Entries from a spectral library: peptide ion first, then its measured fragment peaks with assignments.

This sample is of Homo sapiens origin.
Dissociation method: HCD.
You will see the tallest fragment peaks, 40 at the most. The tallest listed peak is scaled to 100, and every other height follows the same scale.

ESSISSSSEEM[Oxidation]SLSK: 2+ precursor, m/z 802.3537
129.103 | 5 (y1-H2O)
138.055 | 5
173.129 | 21 (SI-CO internal)
199.072 | 9 (b2-H2O)
201.124 | 10 (SI internal)
204.087 | 7
217.082 | 9 (b2)
234.145 | 12 (y2)
240.098 | 5
250.083 | 7
268.094 | 12
270.145 | 6 (SSI-H2O internal)
286.104 | 49 (b3-H2O)
288.155 | 6 (SSI internal)
304.114 | 24 (b3)
353.182 | 14
371.193 | 20
381.178 | 8
389.203 | 8
391.735 | 7
399.188 | 20 (b4-H2O)
434.262 | 10 (y4)
468.210 | 10
486.220 | 13 (b5-H2O)
581.298 | 6 (y5)
666.360 | 6
710.338 | 9 (y6)
839.379 | 8 (y7)
862.406 | 7
926.413 | 25 (y8)
949.450 | 9 (y9-CH4SO)
1013.446 | 35 (y9)
1036.480 | 16 (y10-CH4SO)
1100.480 | 47 (y10)
1123.513 | 34 (y11-CH4SO)
1151.491 | 7
1169.501 | 10 (y11-H2O)
1187.513 | 100 (y11)
1300.597 | 9 (y12)
1387.623 | 5 (y13)
Reliability: firm

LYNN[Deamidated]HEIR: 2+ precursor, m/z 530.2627
101.072 | 4
110.071 | 18 (immonium H)
129.102 | 20
131.117 | 5
136.075 | 100 (immonium Y)
143.118 | 7
147.112 | 6
156.076 | 29
158.093 | 4 (y1-NH3)
173.128 | 8
175.119 | 32 (y1)
185.164 | 6
204.134 | 5
235.143 | 10
249.159 | 55 (a2)
263.138 | 9
269.160 | 18
276.167 | 5
277.153 | 10 (b2)
278.115 | 5 (YN internal)
288.202 | 29 (y2)
317.217 | 5
335.171 | 4 (y5++)
383.188 | 4 (y6-H2O++)
383.682 | 6
392.191 | 7 (y6++)
417.246 | 11 (y3)
418.267 | 4
464.718 | 6 (y7-H2O++)
465.211 | 6 (y7-NH3++)
473.228 | 5
554.303 | 48 (y4)
668.350 | 4
669.332 | 17 (y5)
765.369 | 7 (y6-H2O)
766.352 | 9 (y6-NH3)
782.391 | 12
783.374 | 38 (y6)
946.435 | 10 (y7)
947.454 | 4
Reliability: good

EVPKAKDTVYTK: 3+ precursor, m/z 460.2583
102.055 | 17 (a1)
110.072 | 9
129.103 | 82 (y1-H2O)
130.086 | 10 (y1-NH3)
136.076 | 25 (immonium Y)
147.113 | 18 (y1)
166.087 | 7
183.113 | 65
201.124 | 100 (a2)
211.107 | 10 (b2-H2O)
215.139 | 6
226.155 | 25 (PK internal)
229.119 | 11 (b2)
243.135 | 6
247.111 | 6
248.160 | 18 (y2)
297.192 | 7 (PKA internal)
368.243 | 10
370.720 | 8
378.218 | 7
378.552 | 8
384.221 | 52 (y10+++)
385.685 | 7
394.690 | 12
396.237 | 8
403.698 | 8
411.224 | 22 (y3)
448.588 | 6
454.255 | 34 (precursor-H2O+++)
510.294 | 9 (y4)
527.303 | 19 (y9++)
566.819 | 11 (y10-H2O++)
575.828 | 95 (y10++)
611.341 | 10 (y5)
659.328 | 6
726.369 | 12 (y6)
740.430 | 7
854.461 | 7 (y7)
903.493 | 6
925.501 | 28 (y8)
Reliability: firm